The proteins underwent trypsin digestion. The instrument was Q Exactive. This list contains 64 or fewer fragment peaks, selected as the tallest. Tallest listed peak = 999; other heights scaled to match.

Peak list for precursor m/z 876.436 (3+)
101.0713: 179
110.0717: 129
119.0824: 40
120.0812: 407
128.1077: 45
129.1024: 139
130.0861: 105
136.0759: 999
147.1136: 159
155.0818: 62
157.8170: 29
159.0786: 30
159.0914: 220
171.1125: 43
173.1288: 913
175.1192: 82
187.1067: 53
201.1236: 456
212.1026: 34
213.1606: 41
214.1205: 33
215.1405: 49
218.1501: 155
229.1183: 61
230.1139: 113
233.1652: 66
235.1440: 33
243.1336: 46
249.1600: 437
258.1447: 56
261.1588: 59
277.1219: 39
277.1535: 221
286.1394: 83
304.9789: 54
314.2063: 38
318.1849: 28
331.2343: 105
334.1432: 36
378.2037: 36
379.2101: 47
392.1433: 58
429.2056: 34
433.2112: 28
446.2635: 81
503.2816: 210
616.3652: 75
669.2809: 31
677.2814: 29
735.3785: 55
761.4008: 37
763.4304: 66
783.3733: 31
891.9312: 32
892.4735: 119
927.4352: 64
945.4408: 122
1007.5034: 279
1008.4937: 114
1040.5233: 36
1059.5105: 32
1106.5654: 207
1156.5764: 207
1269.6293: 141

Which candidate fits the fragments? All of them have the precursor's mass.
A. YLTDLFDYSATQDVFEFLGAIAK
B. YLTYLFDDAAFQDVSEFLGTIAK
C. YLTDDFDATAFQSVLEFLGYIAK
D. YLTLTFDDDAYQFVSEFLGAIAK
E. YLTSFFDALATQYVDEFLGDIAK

E fits best.

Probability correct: 0.99
Fragment annotation: [(136.0759, "Y immonium"), (201.1236, "y2-NH3"), (249.1600, "a2"), (120.0812, "F immonium"), (1007.5034, "y9"), (277.1535, "b2"), (503.2816, "y5"), (1106.5654, "y10"), (101.0713, "Q immonium"), (147.1136, "y1"), (218.1501, "y2"), (1269.6293, "y11"), (129.1024, "y1-H2O"), (945.4408, "b8"), (892.4735, "y8"), (1008.4937, "y18++"), (230.1139, "internal-TQ"), (331.2343, "y3"), (130.0861, "y1-NH3"), (286.1394, "internal-LGD"), (446.2635, "y4"), (616.3652, "y6"), (763.4304, "y7"), (233.1652, "internal-FL-CO"), (927.4352, "b8-H2O"), (229.1183, "internal-DI"), (261.1588, "internal-FL"), (392.1433, "internal-DEF"), (215.1405, "internal-LT"), (171.1125, "internal-LG"), (314.2063, "y3-NH3"), (378.2037, "b3"), (1040.5233, "b9-H2O"), (212.1026, "internal-TQ-H2O")]